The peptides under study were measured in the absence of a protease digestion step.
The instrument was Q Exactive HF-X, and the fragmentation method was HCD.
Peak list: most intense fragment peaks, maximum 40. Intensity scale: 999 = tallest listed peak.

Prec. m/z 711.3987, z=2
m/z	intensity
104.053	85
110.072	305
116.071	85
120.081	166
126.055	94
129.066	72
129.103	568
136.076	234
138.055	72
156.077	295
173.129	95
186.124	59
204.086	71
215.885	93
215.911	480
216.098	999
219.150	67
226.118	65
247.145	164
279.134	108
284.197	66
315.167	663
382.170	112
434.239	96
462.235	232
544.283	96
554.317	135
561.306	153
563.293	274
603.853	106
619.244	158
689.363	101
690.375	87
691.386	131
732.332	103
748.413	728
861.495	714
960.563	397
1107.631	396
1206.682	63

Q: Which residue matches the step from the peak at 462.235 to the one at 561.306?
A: Subtraction gives 99.071, which matches the residue mass of valine (V) (99.068).

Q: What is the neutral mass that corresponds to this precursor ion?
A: That works out to 1420.783 Da: (m/z − 1.00728) × 2.

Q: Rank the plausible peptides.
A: TNVFVIGKGARPY
P(correct): 0.99

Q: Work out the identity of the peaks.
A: immonium F at 120.081, GA internal at 129.066, immonium Y at 136.076, GK internal at 186.124, b(2) at 216.098, VF-28 internal at 219.150, VF internal at 247.145, y(2) at 279.134, b(3) at 315.167, a(4) at 434.239, b(4) at 462.235, b(5)-17 at 544.283, y(10)^2+ at 554.317, b(5) at 561.306, y(5) at 563.293, y(11)^2+ at 603.853, y(6) at 691.386, y(7) at 748.413, y(8) at 861.495, y(9) at 960.563, y(10) at 1107.631

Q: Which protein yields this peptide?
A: 40S ribosomal protein S4 (HERILL_LOCUS3887, A0A7R8UH42), residues 223 to 235.

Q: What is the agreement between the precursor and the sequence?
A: Calculated m/z 711.3986 implies an error of +0.1 ppm.

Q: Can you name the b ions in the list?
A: b2, b3, b4 and b5.